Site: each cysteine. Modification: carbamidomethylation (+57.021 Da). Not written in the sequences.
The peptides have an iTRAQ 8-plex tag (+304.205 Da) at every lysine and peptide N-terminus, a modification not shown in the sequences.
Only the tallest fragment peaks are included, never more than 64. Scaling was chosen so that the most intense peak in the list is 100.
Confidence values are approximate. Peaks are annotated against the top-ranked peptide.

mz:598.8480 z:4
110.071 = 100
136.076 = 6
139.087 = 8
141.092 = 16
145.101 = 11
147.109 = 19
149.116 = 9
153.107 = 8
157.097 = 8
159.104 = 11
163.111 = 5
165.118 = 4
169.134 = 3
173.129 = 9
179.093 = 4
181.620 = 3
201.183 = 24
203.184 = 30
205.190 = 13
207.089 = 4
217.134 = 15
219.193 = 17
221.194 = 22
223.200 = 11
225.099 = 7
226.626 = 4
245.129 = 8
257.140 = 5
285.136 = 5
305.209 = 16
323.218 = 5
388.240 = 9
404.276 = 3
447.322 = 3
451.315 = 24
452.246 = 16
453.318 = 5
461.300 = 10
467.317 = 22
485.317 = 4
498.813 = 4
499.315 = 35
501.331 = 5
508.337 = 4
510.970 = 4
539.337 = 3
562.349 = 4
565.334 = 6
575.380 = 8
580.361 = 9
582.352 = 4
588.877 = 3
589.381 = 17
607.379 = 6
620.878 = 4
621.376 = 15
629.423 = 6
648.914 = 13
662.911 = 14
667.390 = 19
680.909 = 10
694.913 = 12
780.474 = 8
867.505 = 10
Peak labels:
- 451.315: y1
- 580.361: y2
- 667.390: y3
- 780.474: y4
- 867.505: y5
- 452.246: b1
- 565.334: b2
- 499.315: b3++
- 621.376: b5++
- 694.913: b6++
- 562.349: y2-H2O
- 501.331: b2-CH4SO
- 539.337: b4-NH3++
- 110.071: immonium H
- 305.209: whole tag
Proposed sequence: M[+15.9949]IKPFFHSLSEK
Assignment confidence: 0.99
Alternative assignments: -
Chemical formula: C90[13C]21H178N25[15N]3O27S; Error: -5.2 ppm; Share of listed intensity explained: 39%; Precursor neutral mass: 2391.363 Da; Order taken from the database: P4-F5

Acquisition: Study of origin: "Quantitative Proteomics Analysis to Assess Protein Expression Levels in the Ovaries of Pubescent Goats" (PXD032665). The sample analysed here came from Capra hircus. The sample: strain: Anhui white goat; material: ovary; itraq mix: prepubertal and pubertal ovaries. Proteolysis: trypsin. Data acquired on Q Exactive HF.